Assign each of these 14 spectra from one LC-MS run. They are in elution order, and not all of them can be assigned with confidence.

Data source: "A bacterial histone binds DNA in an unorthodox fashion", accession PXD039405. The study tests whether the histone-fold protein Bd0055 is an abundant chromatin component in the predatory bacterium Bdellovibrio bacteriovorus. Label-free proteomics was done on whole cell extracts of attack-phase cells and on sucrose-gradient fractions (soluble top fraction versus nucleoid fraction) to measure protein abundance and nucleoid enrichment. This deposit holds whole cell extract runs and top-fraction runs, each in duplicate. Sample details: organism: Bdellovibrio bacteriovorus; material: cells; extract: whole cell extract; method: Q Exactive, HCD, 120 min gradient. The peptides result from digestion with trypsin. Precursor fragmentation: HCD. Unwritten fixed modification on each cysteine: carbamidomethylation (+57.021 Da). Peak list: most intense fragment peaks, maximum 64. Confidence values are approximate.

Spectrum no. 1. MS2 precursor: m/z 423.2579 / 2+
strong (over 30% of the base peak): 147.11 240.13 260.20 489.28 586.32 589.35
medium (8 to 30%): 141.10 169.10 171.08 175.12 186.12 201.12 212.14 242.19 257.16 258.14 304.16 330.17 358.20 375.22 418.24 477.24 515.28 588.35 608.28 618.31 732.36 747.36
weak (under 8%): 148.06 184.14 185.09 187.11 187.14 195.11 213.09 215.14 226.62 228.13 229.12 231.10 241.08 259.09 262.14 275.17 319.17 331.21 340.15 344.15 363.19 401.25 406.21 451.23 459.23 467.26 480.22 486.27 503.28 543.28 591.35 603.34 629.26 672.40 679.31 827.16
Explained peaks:
- 147.11: y1
- 260.20: y2
- 375.22: y3
- 589.35: y5
- 257.16: b3
- 586.32: b6
- 242.19: y2-18
- 240.13: b3-17
- 330.17: int TLD
Interpretation: AGKTLDLK (55%); alternatively KTLQDLK (20%); alternatively something else (25%)

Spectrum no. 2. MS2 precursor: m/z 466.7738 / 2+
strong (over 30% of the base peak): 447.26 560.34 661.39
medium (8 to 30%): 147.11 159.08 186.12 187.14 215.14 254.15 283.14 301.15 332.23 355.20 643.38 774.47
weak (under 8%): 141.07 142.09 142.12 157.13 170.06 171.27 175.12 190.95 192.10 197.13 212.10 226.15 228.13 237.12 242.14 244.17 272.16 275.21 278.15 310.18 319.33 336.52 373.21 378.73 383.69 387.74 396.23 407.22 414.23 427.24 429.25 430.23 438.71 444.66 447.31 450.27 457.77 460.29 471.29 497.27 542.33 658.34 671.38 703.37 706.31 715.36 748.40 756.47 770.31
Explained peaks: -
Interpretation: no peptide assigned

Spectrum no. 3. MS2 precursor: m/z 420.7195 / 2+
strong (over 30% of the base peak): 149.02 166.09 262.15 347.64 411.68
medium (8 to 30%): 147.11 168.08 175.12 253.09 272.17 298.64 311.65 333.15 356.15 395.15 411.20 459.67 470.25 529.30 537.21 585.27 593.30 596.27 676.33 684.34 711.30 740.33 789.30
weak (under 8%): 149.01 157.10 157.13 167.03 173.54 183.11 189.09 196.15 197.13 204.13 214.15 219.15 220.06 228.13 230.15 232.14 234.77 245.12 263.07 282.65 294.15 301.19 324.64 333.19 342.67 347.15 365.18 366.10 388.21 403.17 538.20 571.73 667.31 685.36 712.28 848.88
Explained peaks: -
Interpretation: unidentified

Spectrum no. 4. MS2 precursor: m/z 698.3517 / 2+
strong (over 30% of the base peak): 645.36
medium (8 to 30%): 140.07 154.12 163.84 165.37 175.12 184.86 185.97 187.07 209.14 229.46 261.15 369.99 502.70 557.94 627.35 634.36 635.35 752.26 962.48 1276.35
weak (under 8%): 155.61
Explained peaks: -
Interpretation: not identified

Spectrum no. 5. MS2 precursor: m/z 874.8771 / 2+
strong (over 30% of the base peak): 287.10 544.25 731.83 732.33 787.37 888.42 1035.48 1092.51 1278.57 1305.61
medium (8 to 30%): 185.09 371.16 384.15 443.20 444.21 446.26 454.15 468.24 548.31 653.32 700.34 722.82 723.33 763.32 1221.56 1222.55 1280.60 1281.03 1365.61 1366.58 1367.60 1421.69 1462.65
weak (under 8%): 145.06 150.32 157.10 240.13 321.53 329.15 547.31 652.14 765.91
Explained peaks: -
Interpretation: not identified

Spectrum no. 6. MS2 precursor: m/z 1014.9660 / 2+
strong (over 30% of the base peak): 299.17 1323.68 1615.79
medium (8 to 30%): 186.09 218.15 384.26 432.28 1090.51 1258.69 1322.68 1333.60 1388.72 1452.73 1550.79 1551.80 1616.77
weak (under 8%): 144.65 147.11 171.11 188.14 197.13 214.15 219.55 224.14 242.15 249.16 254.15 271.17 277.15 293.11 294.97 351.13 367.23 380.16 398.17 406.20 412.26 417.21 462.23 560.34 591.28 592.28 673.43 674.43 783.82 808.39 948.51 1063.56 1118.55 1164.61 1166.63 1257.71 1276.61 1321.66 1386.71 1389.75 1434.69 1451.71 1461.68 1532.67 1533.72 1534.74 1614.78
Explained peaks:
- 1090.51: y9
- 1333.60: y12
- 398.17: b3
- 380.16: b3-18
Interpretation: FSYVAQGGEPCVTVCAQR (85%); alternatively something else (15%)
Theoretical neutral mass: 2027.9193 Da
Precursor mass error: -0.9 ppm
Share of listed intensity explained: 7%

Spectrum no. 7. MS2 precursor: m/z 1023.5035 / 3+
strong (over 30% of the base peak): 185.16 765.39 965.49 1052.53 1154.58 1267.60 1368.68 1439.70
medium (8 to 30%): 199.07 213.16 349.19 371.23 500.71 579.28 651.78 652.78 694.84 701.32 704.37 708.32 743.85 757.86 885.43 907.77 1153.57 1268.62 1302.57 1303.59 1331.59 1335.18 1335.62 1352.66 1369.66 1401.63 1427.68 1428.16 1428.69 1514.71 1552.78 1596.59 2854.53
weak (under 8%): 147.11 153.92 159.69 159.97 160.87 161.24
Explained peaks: -
Interpretation: unidentified

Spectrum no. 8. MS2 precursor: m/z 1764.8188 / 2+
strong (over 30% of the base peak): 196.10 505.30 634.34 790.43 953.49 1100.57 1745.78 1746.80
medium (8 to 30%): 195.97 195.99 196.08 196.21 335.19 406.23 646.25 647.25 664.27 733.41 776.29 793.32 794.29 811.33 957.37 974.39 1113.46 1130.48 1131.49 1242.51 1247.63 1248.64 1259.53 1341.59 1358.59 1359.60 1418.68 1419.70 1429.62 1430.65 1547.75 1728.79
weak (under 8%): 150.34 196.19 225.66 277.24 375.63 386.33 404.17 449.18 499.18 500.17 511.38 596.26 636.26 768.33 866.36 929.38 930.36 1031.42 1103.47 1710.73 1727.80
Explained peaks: -
Interpretation: no peptide assigned

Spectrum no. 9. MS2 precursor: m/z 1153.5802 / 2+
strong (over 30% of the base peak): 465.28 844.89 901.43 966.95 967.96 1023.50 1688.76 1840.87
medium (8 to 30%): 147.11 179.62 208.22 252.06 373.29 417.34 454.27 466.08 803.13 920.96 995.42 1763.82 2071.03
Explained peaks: -
Interpretation: unidentified

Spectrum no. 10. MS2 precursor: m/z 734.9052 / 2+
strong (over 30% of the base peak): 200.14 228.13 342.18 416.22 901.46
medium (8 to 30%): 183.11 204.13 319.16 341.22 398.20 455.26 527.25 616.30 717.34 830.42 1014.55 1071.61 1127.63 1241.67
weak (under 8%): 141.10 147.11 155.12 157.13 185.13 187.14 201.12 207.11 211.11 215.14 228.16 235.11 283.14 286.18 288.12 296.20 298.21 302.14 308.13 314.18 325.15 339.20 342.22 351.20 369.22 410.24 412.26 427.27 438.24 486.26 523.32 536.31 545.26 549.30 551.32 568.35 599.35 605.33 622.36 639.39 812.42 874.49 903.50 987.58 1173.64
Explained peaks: -
Interpretation: none found

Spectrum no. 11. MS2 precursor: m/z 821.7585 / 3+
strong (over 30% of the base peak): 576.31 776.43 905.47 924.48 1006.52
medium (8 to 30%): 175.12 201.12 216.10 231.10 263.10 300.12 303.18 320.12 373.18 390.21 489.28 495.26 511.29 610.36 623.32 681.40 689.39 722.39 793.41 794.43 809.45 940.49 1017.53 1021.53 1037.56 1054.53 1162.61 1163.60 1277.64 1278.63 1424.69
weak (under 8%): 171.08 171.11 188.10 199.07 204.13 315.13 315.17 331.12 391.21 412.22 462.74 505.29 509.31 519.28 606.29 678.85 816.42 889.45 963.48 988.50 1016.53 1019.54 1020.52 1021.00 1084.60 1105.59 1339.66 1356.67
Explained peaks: -
Interpretation: no reliable match

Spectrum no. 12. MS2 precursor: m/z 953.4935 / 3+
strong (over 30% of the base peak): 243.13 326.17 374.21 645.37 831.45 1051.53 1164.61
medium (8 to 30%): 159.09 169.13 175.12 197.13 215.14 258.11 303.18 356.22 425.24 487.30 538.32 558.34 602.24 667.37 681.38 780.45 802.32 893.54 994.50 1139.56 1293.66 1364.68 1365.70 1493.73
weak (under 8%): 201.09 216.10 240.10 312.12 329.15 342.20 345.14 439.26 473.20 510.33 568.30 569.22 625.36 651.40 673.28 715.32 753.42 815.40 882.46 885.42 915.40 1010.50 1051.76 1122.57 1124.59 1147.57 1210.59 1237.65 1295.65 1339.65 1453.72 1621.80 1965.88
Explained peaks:
- 175.12: y1
- 303.18: y2
- 374.21: y3
- 487.30: y4
- 558.34: y5
- 645.37: y6
- 831.45: y7
- 994.50: y8
- 1051.53: y9
- 1164.61: y10
- 1293.66: y11
- 1364.68: y12
- 1493.73: y13
- 1621.80: y14
- 243.13: b2
- 356.22: b3
- 681.38: b6
- 780.45: b7
- 893.54: b8
- 215.14: a2
- 169.13: int PV-28
- 197.13: int PV
- 201.09: int EA
- 216.10: int SQ
- 240.10: int QE-18
- 258.11: int QE
- 326.17: int PVE
- 329.15: int QEA
- 342.20: int EVI
- 345.14: int SQE
- 425.24: int PVEV
- 439.26: int EIPV
- 473.20: int SQEQ
- 538.32: int PVEVI
- 159.09: imm W
- 1365.70: y12+i
Interpretation: LEIPVEVISQEQEAELGYWSALAQR (90%)
Theoretical neutral mass: 2857.4498 Da
Precursor mass error: +3.1 ppm
Share of listed intensity explained: 84%

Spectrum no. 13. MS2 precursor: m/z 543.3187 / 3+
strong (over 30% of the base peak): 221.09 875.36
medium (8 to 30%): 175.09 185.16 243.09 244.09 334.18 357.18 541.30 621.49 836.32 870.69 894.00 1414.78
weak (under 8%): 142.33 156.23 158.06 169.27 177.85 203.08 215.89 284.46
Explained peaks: -
Interpretation: no peptide assigned

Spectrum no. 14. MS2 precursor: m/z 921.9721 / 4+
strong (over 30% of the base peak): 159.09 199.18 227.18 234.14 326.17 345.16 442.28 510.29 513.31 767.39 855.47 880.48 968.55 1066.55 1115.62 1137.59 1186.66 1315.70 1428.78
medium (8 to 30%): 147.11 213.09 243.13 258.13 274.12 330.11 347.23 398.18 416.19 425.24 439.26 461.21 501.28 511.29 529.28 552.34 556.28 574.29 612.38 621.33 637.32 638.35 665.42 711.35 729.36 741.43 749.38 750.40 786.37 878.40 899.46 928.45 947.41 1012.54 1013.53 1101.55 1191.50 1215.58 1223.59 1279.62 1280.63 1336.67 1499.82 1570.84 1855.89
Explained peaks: -
Interpretation: no peptide assigned